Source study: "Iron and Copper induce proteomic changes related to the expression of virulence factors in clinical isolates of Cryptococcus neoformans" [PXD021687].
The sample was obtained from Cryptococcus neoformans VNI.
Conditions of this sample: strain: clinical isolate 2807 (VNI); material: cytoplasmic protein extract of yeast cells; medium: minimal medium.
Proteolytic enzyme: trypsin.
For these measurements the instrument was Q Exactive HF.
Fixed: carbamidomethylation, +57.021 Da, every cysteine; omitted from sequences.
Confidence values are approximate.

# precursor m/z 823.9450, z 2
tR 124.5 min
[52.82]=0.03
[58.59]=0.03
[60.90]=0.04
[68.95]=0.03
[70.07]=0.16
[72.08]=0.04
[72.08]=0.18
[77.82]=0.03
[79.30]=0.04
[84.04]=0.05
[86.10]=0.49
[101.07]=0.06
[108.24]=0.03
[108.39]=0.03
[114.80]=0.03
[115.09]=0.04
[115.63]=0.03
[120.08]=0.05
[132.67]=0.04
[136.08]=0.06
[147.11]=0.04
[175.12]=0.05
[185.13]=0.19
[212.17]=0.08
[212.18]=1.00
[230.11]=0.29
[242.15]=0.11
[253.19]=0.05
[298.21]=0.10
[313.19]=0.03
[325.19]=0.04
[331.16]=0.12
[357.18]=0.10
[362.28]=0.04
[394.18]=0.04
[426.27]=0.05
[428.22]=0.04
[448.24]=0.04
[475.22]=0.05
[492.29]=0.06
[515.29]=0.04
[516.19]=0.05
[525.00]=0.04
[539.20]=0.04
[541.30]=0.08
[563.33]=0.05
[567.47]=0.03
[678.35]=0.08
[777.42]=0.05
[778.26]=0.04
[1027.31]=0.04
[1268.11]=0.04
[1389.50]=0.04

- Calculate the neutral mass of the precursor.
  Mass (neutral) 1645.875 Da, computed as (m/z − 1.00728) × 2.

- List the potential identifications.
  IALQDLESVDAGLFR (confidence 99%)

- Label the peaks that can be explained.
  m/z 175.12: y1
m/z 492.29: y4
m/z 563.33: y5
m/z 678.35: y6
m/z 777.42: y7
m/z 185.13: b2
m/z 298.21: b3
m/z 426.27: b4
m/z 541.30: b5
m/z 242.15: int. AGL
m/z 313.19: int. ALQ
m/z 357.18: int. LQD
m/z 428.22: int. ALQD
m/z 72.08: immonium V
m/z 84.04: immonium E-H2O
m/z 86.10: immonium L/I
m/z 101.07: immonium Q
m/z 120.08: immonium F

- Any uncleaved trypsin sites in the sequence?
  None.

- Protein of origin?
  E3 ubiquitin-protein ligase (CNAG_05355, J9VZ98), residues 603 to 617.

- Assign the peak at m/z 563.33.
  It is y5 at m/z 563.33: the last 5 residues (AGLFR), charge 1+.

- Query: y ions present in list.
  y1, y4, y5, y6 and y7.